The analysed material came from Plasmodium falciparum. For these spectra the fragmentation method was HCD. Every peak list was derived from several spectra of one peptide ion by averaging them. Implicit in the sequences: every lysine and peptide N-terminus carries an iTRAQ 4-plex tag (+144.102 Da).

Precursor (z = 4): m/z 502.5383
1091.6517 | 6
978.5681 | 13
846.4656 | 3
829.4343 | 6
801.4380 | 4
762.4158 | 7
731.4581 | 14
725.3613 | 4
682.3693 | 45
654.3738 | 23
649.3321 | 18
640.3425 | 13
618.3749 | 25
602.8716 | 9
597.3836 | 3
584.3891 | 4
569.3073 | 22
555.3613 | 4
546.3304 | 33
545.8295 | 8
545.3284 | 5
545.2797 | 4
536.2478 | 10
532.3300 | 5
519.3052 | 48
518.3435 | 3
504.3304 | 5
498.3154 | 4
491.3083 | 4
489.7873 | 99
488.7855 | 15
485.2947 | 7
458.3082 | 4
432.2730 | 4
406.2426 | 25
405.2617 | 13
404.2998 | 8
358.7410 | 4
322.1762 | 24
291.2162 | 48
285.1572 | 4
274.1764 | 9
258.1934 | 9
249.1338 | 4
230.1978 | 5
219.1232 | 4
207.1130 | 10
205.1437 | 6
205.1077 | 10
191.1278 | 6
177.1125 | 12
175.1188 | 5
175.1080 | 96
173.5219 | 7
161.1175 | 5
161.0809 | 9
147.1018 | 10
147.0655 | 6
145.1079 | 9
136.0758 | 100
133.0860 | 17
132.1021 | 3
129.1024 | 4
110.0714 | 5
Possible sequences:
#1 KLWFDLLYAYDK (99%)
Elemental formula: C91[13C]9H147N18[15N]3O22; Monoisotopic mass: 2006.1243 Da; Intensity explained: 41%; Bond coverage: 9 of 11; Protein match: High molecular weight rhoptry protein 2 (RhopH2, C0H571); Location: 543-554; Protein's organism: Plasmodium falciparum; Residues whose order the peaks leave open: K1-W3
Labelled peaks: 136.0758: Y immonium | 145.1079: cleaved tag | 285.1572: y3++ | 291.2162: y1+ | 358.7410: b3++ | 406.2426: y2+ | 432.2730: b4++ | 489.7873: b5++ | 546.3304: b6++ | 569.3073: y3+ | 602.8716: b7++ | 640.3425: y4+ | 978.5681: b5+ | 1091.6517: b6+